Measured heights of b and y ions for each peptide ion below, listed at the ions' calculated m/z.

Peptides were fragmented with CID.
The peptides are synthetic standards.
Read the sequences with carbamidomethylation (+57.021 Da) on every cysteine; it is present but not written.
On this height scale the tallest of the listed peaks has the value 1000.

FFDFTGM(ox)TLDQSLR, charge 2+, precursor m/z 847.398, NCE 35
288.2030 ... 50 y2
295.1441 ... 50 b2
375.2350 ... 210 y3
410.1711 ... 270 b3
503.2936 ... 330 y4
557.2394 ... 60 b4
569.2820 ... 60 y10^2+
618.3206 ... 620 y5
642.8163 ... 130 y11^2+
658.2871 ... 210 b5
700.3297 ... 210 y12^2+
715.3086 ... 80 b6
731.4046 ... 300 y6
773.8640 ... 90 y13^2+
832.4523 ... 440 y7
862.3440 ... 100 b7
963.3917 ... 90 b8
979.4877 ... 200 y8
1036.5092 ... 1000 y9
1076.4757 ... 210 b9
1137.5569 ... 590 y10
1191.5027 ... 210 b10
1284.6252 ... 270 y11
1319.5613 ... 140 b11
1399.6522 ... 230 y12
1406.5933 ... 80 b12
1519.6774 ... 90 b13

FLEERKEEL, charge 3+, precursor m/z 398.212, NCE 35
261.1445 ... 90 y2
337.6952 ... 20 y5^2+
390.1871 ... 20 y3
402.2165 ... 50 y6^2+
466.7378 ... 1000 y7^2+
523.2798 ... 610 y8^2+
531.2667 ... 60 b8^2+

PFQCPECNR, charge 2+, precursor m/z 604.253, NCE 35
245.1284 ... 170 b2
289.1619 ... 70 y2
338.1476 ... 100 y5^2+
373.1870 ... 300 b3
418.1629 ... 30 y6^2+
449.1925 ... 130 y3
482.1922 ... 190 y7^2+
533.2177 ... 320 b4
555.7264 ... 180 y8^2+
578.2351 ... 40 y4
630.2704 ... 10 b5
675.2879 ... 1000 y5
759.3130 ... 60 b6
835.3185 ... 810 y6
919.3437 ... 30 b7
963.3771 ... 480 y7
1033.3866 ... 20 b8
1110.4456 ... 70 y8

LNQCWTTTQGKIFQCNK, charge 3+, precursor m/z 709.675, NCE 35
211.0968 ... 20 y3^2+
228.1343 ... 50 b2
356.1928 ... 60 b3
405.2024 ... 20 y6^2+
421.1864 ... 30 y3
469.2498 ... 10 y7^2+
497.7606 ... 60 y8^2+
516.2235 ... 60 b4
549.2449 ... 40 y4
561.7899 ... 50 y9^2+
612.3137 ... 120 y10^2+
659.8141 ... 20 b11^2+
662.8375 ... 190 y11^2+
696.3134 ... 110 y5
702.3028 ... 20 b5
713.3614 ... 30 y12^2+
803.3505 ... 20 b6
806.4011 ... 660 y13^2+
809.3975 ... 70 y6
853.9196 ... 20 b14^2+
886.4164 ... 990 y14^2+
904.3982 ... 10 b7
937.4924 ... 10 y7
950.4456 ... 1000 y15^2+
990.9564 ... 30 b16^2+
994.5139 ... 30 y8
1005.4459 ... 30 b8
1007.4671 ... 150 y16^2+

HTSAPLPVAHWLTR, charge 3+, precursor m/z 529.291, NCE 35
239.1139 ... 300 b2
352.6899 ... 300 b7^2+
356.6981 ... 200 y5^2+
389.2507 ... 200 y3
392.2166 ... 200 y6^2+
397.1830 ... 200 b4
402.2242 ... 100 b8^2+
490.2773 ... 900 y8^2+
506.2722 ... 200 b10^2+
575.3300 ... 500 y4
595.3456 ... 500 y10^2+
599.3118 ... 200 b11^2+
607.3198 ... 400 b6
630.8642 ... 300 y11^2+
674.3802 ... 800 y12^2+
712.3889 ... 400 y5
724.9041 ... 1000 y13^2+
783.4260 ... 400 y6
874.4781 ... 100 b9
882.4944 ... 100 y7
979.5472 ... 300 y8

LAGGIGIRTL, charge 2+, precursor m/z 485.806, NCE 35
185.1284 ... 110 b2
233.1496 ... 30 y2
242.1499 ... 160 b3
299.1714 ... 140 b4
369.7347 ... 20 b8^2+
389.2507 ... 180 y3
393.7452 ... 80 y8^2+
412.2554 ... 390 b5
420.2585 ... 110 b9^2+
429.2638 ... 30 y9^2+
469.2769 ... 70 b6
502.3347 ... 110 y4
559.3562 ... 1000 y5
582.3610 ... 70 b7
672.4403 ... 90 y6
729.4617 ... 50 y7
738.4621 ... 60 b8
786.4832 ... 420 y8
839.5098 ... 30 b9
857.5203 ... 50 y9

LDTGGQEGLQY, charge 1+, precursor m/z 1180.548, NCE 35
480.2453 ... 20 y4
572.2675 ... 60 b6
609.2878 ... 70 y5
701.3101 ... 160 b7
737.3464 ... 50 y6
758.3315 ... 120 b8
794.3679 ... 60 y7
851.3893 ... 90 y8
871.4156 ... 520 b9
952.4371 ... 210 y9
999.4742 ... 1000 b10
1067.4640 ... 20 y10

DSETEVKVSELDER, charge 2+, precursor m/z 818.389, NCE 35
304.1616 ... 620 y2
332.1089 ... 20 b3
419.1885 ... 50 y3
433.1565 ... 40 b4
488.2589 ... 30 y8^2+
532.2725 ... 150 y4
537.7931 ... 60 y9^2+
562.1991 ... 130 b5
602.3144 ... 20 y10^2+
652.8383 ... 380 y11^2+
661.2675 ... 310 b6
717.3596 ... 90 y12^2+
731.3332 ... 10 b13^2+
748.3472 ... 900 y6
760.8755 ... 790 y13^2+
789.3625 ... 50 b7
847.4156 ... 870 y7
888.4309 ... 380 b8
975.5106 ... 1000 y8
1074.5790 ... 510 y9
1104.5055 ... 70 b10
1203.6216 ... 130 y10
1217.5896 ... 80 b11
1304.6692 ... 60 y11
1332.6166 ... 750 b12
1461.6592 ... 50 b13

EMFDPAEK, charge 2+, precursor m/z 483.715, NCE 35
147.1128 ... 20 y1
261.0904 ... 30 b2
276.1554 ... 30 y2
347.1925 ... 10 y3
353.6740 ... 310 y6^2+
444.2453 ... 1000 y4
523.1857 ... 10 b4
559.2722 ... 420 y5
706.3406 ... 280 y6

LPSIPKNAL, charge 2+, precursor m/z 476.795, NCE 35
203.1390 ... 10 y2
211.1441 ... 130 b2
271.6685 ... 60 y5^2+
298.1761 ... 100 b3
375.7291 ... 10 b7^2+
411.2602 ... 530 b4
420.2529 ... 1000 y8^2+
445.2769 ... 20 y4
542.3297 ... 750 y5
636.4079 ... 20 b6
655.4138 ... 50 y6
742.4457 ... 320 y7
750.4509 ... 10 b7
821.4880 ... 140 b8
839.4985 ... 50 y8

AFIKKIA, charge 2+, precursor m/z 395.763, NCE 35
203.1390 ... 70 y2
219.1128 ... 460 b2
230.1681 ... 40 y4^2+
286.7101 ... 340 y5^2+
331.2340 ... 220 y3
332.1969 ... 100 b3
351.2391 ... 520 b6^2+
360.2444 ... 950 y6^2+
459.3289 ... 510 y4
460.2918 ... 100 b4
572.4130 ... 1000 y5
588.3868 ... 180 b5
701.4709 ... 100 b6
719.4814 ... 50 y6

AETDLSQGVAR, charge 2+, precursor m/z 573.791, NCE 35
175.1190 ... 70 y1
201.0870 ... 200 b2
246.1561 ... 420 y2
302.1347 ... 90 b3
345.2245 ... 140 y3
365.7140 ... 20 y7^2+
402.2459 ... 550 y4
417.1616 ... 180 b4
423.2274 ... 10 y8^2+
473.7513 ... 940 y9^2+
530.3045 ... 1000 y5
538.2725 ... 60 y10^2+

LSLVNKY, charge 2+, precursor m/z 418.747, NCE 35
182.0812 ... 220 y1
201.1234 ... 420 b2
310.1761 ... 20 y2
314.2074 ... 280 b3
318.6894 ... 140 y5^2+
328.2105 ... 30 b6^2+
424.2191 ... 140 y3
523.2875 ... 450 y4
527.3188 ... 30 b5
636.3715 ... 1000 y5
655.4138 ... 220 b6
723.4036 ... 40 y6

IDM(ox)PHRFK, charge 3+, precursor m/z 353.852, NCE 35
229.1183 ... 30 b2
294.1812 ... 10 y2
342.7007 ... 40 y5^2+
416.2184 ... 150 y6^2+
457.2211 ... 20 b7^2+
473.7318 ... 1000 y7^2+